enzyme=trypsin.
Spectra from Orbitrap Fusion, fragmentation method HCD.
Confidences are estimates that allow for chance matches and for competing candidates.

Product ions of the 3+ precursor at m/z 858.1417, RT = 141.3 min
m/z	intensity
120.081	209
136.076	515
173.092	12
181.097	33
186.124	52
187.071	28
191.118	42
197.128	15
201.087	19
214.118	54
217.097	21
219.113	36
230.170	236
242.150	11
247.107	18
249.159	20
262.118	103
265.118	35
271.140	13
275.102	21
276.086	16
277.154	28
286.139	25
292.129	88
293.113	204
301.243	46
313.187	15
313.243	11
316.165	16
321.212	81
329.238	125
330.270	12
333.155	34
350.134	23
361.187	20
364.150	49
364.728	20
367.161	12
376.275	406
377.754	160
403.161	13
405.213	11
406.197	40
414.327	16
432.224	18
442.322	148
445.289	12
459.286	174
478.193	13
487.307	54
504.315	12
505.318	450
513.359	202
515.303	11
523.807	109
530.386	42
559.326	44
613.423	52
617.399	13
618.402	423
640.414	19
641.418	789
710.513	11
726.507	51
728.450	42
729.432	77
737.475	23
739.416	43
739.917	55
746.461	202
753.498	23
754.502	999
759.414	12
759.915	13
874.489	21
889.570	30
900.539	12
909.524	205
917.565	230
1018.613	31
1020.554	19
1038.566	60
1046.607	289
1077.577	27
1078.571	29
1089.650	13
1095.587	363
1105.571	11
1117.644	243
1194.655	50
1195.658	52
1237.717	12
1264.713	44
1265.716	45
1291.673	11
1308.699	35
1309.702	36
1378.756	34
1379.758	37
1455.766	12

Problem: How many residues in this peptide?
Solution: 18 amino acid residues.

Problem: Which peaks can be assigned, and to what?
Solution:
| m/z | ion |
|---|---|
| 376.275 | y1 +K(+229.16) |
| 505.318 | y2 +E |
| 618.402 | y3 +L |
| 746.461 | y4 +Q |
| 909.524 | y5 +Y |
| 1038.566 | y6 +E |
| 1095.587 | y7 +G |
| 1194.655 | y8 +V |
| 1308.699 | y9 +N |
| 1455.766 | y10 +F |
| 329.238 | b1 +(+229.16)-V |
| 442.322 | b2 +I |
| 513.359 | b3 +A |
| 641.418 | b4 +Q |
| 754.502 | b5 +L |
| 917.565 | b6 +Y |
| 1046.607 | b7 +E |
| 1117.644 | b8 +A |
| 1264.713 | b9 +F |
| 1378.756 | b10 +N |
| 487.307 | y2-H2O |
| 728.450 | y4-H2O |
| 729.432 | y4-NH3 |
| 364.728 | y4-H2O 2+ |
| 1020.554 | y6-H2O |
| 1077.577 | y7-H2O |
| 1291.673 | y9-NH3 |
| 737.475 | b5-NH3 |
| 900.539 | b6-NH3 |
| 301.243 | a1 |
| 414.327 | a2 |
| 613.423 | a4 |
| 726.507 | a5 |
| 889.570 | a6 |
| 1018.613 | a7 |
| 1089.650 | a8 |
| 173.092 | EA-CO internal |
| 186.124 | NV-CO internal |
| 187.071 | GE internal |
| 191.118 | AF-CO internal |
| 201.087 | EA internal |
| 214.118 | NV internal |
| 219.113 | AF internal |
| 242.150 | QL internal |
| 249.159 | LY-CO internal |
| 262.118 | FN internal |
| 265.118 | YE-CO internal |
| 271.140 | NVG internal |
| 275.102 | YE-H2O internal |
| 277.154 | LY internal |
| 286.139 | VGE internal |
| 292.129 | YQ internal |
| 293.113 | YE internal |
| 313.187 | IAQ internal |
| 333.155 | AFN internal |
| 350.134 | GEY internal |
| 361.187 | FNV internal |
| 364.150 | YEA internal |
| 405.213 | QLY internal |
| 406.197 | LYE internal |
| 432.224 | AFNV internal |
| 478.193 | GEYQ internal |
| 120.081 | imm F |
| 136.076 | imm Y |
| 230.170 | tag ion |
| 1078.571 | y7-H2O 13C |
| 1195.658 | y8 13C |
| 1265.716 | b9 13C |
| 1309.702 | y9 13C |
| 1379.758 | b10 13C |

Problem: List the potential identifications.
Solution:
* (+229.16)-VIAQLYEAFNVGEYQLEK(+229.16): 99%

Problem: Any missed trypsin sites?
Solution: There are none.